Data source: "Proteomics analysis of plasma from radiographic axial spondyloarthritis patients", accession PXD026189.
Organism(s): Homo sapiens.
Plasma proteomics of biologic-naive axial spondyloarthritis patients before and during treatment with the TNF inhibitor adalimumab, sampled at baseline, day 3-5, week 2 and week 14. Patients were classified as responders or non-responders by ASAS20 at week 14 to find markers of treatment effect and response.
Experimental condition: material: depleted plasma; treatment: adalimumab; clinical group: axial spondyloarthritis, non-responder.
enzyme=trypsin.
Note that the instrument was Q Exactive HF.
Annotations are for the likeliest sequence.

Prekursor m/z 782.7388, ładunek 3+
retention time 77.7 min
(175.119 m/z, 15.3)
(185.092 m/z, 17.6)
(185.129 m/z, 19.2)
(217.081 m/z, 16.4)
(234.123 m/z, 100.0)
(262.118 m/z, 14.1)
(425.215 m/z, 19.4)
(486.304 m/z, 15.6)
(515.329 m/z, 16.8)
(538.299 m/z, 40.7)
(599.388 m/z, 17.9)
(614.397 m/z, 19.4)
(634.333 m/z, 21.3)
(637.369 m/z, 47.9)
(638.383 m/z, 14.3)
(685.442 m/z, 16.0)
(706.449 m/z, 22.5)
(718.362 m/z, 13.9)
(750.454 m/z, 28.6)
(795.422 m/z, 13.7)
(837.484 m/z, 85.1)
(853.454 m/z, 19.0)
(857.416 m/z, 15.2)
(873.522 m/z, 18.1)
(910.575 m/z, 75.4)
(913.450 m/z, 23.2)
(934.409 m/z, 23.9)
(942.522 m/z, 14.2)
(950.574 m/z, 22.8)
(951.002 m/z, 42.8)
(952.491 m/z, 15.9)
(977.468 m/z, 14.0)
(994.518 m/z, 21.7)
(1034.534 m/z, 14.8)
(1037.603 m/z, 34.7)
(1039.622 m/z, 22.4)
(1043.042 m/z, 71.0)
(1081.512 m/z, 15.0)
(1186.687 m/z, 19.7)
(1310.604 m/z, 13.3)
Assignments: 706.449 = y(6); 795.422 = y(14)(2+); 951.002 = y(17)(2+) +PVD; 994.518 = y(18)(2+) +S; 1043.042 = y(19)(2+) +P; 262.118 = b(2) +NF; 1034.534 = y(19)-NH3(2+); 234.123 = a(2)
ID: NFPSPVDAAFRQ[+0.9840]GHN[+0.9840]SVFLIK
Reliability: favoured
Other possibilities: n/a
Observed mass: 2345.195 Da